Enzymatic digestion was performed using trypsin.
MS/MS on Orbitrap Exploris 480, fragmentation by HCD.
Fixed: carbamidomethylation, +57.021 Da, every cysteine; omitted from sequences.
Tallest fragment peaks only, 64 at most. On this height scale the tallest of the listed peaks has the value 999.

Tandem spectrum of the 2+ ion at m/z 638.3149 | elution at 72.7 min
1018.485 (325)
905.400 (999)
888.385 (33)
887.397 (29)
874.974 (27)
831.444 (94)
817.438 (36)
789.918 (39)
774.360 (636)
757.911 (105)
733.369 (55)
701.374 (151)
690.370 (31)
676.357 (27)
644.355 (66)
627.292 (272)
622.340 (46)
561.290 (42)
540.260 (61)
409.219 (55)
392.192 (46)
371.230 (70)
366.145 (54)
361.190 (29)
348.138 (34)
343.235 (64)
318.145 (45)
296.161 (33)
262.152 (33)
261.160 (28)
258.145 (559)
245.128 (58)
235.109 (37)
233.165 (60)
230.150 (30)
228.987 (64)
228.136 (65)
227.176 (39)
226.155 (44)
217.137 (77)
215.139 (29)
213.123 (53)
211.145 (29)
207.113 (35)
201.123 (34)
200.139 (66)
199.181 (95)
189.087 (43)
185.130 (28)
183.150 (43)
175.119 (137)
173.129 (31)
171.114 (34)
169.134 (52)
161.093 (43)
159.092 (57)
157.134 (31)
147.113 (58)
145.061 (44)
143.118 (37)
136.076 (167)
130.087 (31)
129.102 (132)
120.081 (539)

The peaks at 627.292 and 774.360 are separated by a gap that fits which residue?
Measured gap 147.068 versus residue mass 147.068: a match to phenylalanine (F).

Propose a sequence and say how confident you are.
#1 SGLIMFSMFSR (99%)

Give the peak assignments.
F immonium at 120.081, GL-CO internal at 143.118, b2 at 145.061, GL internal at 171.114, y1 at 175.119, LI-CO internal at 199.181, FS-CO internal at 207.113, LI internal at 227.176, a3 at 230.150, FS internal at 235.109, y2-NH3 at 245.128, b3 at 258.145, y2 at 262.152, a4 at 343.235, b4 at 371.230, y3-NH3 at 392.192, y3 at 409.219, y4 at 540.260, y5 at 627.292, y6 at 774.360, y7-H2O at 887.397, y7 at 905.400, y8 at 1018.485

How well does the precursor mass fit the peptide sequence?
The expected m/z is 638.3149, making the error +0.1 ppm.

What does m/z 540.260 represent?
m/z 540.260 = y4; the last 4 residues (MFSR), charge 1+.

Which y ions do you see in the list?
y1, y2, y3, y4, y5, y6, y7 and y8.